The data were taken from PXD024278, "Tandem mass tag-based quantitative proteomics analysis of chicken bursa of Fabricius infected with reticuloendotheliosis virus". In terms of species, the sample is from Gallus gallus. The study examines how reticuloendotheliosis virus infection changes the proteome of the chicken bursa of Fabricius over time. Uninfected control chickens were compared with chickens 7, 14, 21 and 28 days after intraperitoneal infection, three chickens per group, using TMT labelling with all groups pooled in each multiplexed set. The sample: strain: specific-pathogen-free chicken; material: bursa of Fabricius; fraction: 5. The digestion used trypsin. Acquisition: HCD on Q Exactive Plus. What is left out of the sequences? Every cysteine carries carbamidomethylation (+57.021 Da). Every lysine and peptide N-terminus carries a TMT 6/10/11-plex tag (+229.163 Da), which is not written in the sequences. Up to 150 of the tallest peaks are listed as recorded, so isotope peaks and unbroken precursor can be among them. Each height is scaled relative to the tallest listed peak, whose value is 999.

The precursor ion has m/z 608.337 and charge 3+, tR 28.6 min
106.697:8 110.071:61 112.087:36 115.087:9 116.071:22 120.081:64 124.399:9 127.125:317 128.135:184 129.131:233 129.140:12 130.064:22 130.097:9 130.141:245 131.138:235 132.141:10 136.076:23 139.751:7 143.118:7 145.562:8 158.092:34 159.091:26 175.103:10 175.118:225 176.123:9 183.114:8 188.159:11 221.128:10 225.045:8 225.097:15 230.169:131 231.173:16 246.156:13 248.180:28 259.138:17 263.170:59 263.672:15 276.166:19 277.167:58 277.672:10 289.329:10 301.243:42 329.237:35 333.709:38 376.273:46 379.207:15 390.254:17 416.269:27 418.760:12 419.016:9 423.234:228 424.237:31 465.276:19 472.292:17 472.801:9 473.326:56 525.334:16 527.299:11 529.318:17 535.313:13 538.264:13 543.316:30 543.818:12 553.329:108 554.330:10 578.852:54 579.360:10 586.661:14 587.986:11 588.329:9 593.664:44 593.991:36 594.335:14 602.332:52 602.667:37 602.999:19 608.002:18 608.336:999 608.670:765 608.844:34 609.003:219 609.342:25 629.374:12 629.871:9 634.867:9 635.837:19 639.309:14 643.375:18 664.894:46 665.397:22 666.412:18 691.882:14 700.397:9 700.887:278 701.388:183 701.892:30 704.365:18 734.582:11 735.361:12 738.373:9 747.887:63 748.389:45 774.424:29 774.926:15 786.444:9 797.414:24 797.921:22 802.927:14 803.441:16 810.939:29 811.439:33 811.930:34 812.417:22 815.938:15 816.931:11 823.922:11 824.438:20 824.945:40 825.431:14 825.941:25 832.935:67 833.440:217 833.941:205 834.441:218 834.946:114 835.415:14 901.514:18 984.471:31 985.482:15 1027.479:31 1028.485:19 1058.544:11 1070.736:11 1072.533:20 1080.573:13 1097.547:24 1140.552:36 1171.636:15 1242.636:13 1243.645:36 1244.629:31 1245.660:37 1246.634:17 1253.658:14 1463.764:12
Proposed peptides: no peptide assigned
Measured neutral mass: 1821.989 Da